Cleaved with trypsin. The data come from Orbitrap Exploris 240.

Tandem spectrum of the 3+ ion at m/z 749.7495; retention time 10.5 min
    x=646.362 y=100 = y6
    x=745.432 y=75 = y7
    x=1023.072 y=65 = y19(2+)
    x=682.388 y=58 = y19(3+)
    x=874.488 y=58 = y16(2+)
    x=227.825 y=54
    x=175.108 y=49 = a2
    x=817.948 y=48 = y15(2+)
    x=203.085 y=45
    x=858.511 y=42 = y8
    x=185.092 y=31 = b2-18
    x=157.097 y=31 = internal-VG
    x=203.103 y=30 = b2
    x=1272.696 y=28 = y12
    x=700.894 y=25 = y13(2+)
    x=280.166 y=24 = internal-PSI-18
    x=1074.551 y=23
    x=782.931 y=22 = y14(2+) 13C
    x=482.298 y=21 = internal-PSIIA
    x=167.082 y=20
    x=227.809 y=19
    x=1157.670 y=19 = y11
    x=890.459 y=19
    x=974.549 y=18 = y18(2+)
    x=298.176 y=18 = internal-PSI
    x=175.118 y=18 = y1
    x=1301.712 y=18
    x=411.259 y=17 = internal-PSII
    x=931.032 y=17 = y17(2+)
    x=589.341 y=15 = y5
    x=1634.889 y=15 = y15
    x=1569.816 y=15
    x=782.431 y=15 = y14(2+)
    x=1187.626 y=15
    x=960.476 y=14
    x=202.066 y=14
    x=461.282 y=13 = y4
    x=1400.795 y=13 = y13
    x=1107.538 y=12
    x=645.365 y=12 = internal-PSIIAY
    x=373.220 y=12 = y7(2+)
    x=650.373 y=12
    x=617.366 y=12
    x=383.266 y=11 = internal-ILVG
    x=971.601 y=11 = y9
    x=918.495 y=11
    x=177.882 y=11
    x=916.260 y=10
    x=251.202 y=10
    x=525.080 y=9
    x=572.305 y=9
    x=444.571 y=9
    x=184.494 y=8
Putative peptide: TTPSIIAYKDGEILVGQSAKR, high, 99%
Modifications: none | Calculated mass: 2246.2270 Da | Error: -0.2 ppm | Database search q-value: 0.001 | Neutral mass: 2246.227 Da | Order not shown by the fragments: G11-E12, S18-K20